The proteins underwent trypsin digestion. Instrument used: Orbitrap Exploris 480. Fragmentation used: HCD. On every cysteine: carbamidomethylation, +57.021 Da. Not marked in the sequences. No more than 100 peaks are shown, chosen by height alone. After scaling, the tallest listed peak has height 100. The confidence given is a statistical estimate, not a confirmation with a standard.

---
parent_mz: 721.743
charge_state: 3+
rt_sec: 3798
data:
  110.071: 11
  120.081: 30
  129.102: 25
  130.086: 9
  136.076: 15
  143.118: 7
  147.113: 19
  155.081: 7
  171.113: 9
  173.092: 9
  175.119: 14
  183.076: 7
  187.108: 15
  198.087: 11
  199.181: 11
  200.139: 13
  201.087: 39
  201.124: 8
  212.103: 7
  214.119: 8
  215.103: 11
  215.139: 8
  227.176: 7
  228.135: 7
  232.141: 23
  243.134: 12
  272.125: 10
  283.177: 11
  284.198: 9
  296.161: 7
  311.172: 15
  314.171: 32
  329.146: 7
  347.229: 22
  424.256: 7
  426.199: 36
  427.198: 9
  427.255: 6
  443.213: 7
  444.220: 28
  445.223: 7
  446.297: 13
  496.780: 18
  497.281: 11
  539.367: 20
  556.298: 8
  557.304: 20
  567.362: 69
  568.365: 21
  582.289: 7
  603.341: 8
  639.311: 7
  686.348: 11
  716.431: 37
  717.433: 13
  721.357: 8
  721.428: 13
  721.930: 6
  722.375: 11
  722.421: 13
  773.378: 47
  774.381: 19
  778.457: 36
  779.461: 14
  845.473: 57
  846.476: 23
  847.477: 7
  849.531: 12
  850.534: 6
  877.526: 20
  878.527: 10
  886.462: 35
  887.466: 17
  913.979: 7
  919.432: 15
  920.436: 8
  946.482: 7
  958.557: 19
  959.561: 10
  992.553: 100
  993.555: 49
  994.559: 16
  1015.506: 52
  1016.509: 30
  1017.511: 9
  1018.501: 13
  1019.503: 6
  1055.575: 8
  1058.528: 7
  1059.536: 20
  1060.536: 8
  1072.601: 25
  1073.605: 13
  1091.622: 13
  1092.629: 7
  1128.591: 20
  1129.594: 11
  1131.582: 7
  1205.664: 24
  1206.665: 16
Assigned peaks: y1 +K (147.113) | y3 +TV (347.229) | y4 +V (446.297) | y7 +GNV (716.431) | y8 +E (845.473) | y9 +I (958.557) | y10 +N (1072.601) | b5 (567.362) | b8 +PGG (778.457) | b9 +V (877.526) | b10 +D (992.553) | b10++ (496.780) | b11 +V (1091.622) | b12 +N (1205.664) | b12++ (603.341) | y1-H2O (129.102) | y1-NH3 (130.086) | y4-NH3++ (215.139) | y10-NH3 (1055.575) | b3-H2O++ (175.119) | a5 (539.367) | a9 (849.531) | internal PGG (212.103) | internal GGV (214.119) | internal GVD (272.125) | internal PGGV (311.172) | internal VDV (314.171) | internal DVN (329.146) | internal PGGVD (426.199) | internal PGGVD iso1 (427.198) | b10++ iso1 (497.281) | b5 iso1 (568.365) | y7 iso1 (717.433) | b8 iso1 (779.461) | y8 iso1 (846.476) | y8 iso2 (847.477) | a9 iso1 (850.534) | b9 iso1 (878.527) | y9 iso1 (959.561) | b10 iso1 (993.555) | b10 iso2 (994.559) | y10 iso1 (1073.605) | b11 iso1 (1092.629) | b12 iso1 (1206.665)
ID: RPISIPGGVDVNIEGNVVTVK [firm, 99%]
PTMs: none
Backbone bonds with an ion: 11 of 20
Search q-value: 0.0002